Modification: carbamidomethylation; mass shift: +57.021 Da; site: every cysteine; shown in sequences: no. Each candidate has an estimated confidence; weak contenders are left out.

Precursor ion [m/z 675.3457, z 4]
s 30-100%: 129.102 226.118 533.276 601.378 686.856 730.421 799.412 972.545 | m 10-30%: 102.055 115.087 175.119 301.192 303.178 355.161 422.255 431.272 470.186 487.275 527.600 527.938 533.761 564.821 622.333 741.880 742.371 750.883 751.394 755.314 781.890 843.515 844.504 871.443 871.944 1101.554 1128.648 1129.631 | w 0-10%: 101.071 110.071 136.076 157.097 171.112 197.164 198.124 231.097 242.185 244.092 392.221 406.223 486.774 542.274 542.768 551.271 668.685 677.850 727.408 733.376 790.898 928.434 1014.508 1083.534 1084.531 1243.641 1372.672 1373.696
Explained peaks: 175.119 is y1, 303.178 is y2, 431.272 is y3, 601.378 is y5, 301.192 is y5++, 730.421 is y6, 422.255 is y7++, 972.545 is y8, 486.774 is y8++, 564.821 is y10++, 622.333 is y11++, 686.856 is y12++, 750.883 is y13++, 799.412 is y14++, 533.276 is y14+++, 871.443 is y16++, 242.185 is b2, 727.408 is b6, 1014.508 is b9, 1101.554 is b10, 551.271 is b10++, 928.434 is b17++, 677.850 is y12-H2O++, 741.880 is y13-H2O++, 742.371 is y13-NH3++, 790.898 is y14-NH3++, 406.223 is b7-NH3++, 1083.534 is b10-H2O, 1084.531 is b10-NH3, 542.274 is b10-H2O++, 542.768 is b10-NH3++, 129.102 is int(GV-CO), 157.097 is int(GV), 171.112 is int(GL), 198.124 is int(PQ-CO), 226.118 is int(PQ), 231.097 is int(TE), 244.092 is int(NE), 355.161 is int(PQE), 470.186 is int(PQED), 101.071 is imm Q, 102.055 is imm E, 487.275 is y8++ M+1, 871.944 is y16++ M+1
What it could be:
* KIKNENTEGSPQEDGVELEGLKQR | secure, 99%
Elemental formula: C112H188N34O43 | Theoretical neutral mass: 2697.3570 Da | Intensity explained: 79% | Protein match: DNA topoisomerase 2-alpha (TOP2A, P11388) | Species: Homo sapiens | Neutral mass: 2697.354 Da

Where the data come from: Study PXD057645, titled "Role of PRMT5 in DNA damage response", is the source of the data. The specimen is from Homo sapiens. Digested with trypsin. Precursors were fragmented using HCD; instrument: Orbitrap Exploris 240.